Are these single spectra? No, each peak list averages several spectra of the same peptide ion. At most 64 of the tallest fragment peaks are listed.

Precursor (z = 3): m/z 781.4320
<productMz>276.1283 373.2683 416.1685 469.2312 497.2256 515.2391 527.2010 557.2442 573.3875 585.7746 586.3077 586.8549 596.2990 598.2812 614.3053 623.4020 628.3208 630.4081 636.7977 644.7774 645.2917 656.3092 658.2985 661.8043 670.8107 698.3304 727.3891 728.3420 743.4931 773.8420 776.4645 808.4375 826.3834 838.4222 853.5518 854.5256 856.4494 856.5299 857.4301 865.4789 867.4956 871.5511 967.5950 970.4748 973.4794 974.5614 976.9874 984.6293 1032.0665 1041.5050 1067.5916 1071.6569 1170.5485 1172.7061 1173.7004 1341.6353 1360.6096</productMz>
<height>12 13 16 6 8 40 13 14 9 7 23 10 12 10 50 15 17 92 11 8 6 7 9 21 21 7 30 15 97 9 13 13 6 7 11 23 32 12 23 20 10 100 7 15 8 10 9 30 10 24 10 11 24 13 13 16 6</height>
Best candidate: AGATDVVLENAETSLQLGSILLK [0.99]
Mods: none
Molecular formula: C102H176N26O36
Monoisotopic mass: 2341.2741 Da
Intensity explained: 62%
Interpreted peaks: b(5) (416.17), b(6)-H2O (497.23), b(6) (515.24), y(5) (573.39), a(7) (586.31), y(11)^2 (586.85), b(7)-H2O (596.30), b(7) (614.31), y(6) (630.41), b(8) (727.39), y(7) (743.49), y(15)^2 (808.44), b(9)-H2O (838.42), y(8)-NH3 (854.53), y(8) (871.55), y(9)-NH3 (967.60), b(10) (970.47), y(9) (984.63), b(11) (1041.51), y(10) (1071.66), b(12) (1170.55), y(11) (1172.71), y(11) isotope (1173.70)

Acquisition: Biological source: Zea mays. Ions fragmented via CID.